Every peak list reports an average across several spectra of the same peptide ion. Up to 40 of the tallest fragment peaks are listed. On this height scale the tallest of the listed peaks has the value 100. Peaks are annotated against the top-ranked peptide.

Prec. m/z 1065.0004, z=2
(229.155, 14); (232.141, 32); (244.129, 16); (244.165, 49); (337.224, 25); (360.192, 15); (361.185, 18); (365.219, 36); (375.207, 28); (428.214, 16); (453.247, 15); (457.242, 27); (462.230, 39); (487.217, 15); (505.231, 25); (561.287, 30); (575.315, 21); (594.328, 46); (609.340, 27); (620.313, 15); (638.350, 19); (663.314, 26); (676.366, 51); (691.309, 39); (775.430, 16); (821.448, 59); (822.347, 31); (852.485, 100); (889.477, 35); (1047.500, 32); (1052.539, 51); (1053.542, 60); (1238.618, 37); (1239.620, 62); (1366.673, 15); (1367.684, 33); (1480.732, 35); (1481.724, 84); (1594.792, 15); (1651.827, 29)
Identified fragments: 232.14 [y2], 361.19 [y3], 462.23 [y4], 575.32 [y5], 676.37 [y6], 775.43 [y7], 889.48 [y8], 1052.54 [y9], 1238.62 [y10], 1366.67 [y11], 1481.72 [y12], 1594.79 [y13], 1651.83 [y14], 1053.54 [y9 M+1]
Rank 1: FSGGEGIN(deam)QWYNVTLTEGR
Estimated confidence: high, 99%
Other candidates: none
Chemical formula: C94H137N25O32
Calculated monoisotopic mass: 2127.9861 Da
Matched intensity: 38%
Protein match: Ribosomal large subunit pseudouridine synthase B (rluB, P37765)
Position in protein: 174-192
Taxon: Escherichia coli
Order taken from the database: F1-E5, G18-R19

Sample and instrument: The analysed material came from Escherichia coli. Tandem mass spectra were obtained by HCD.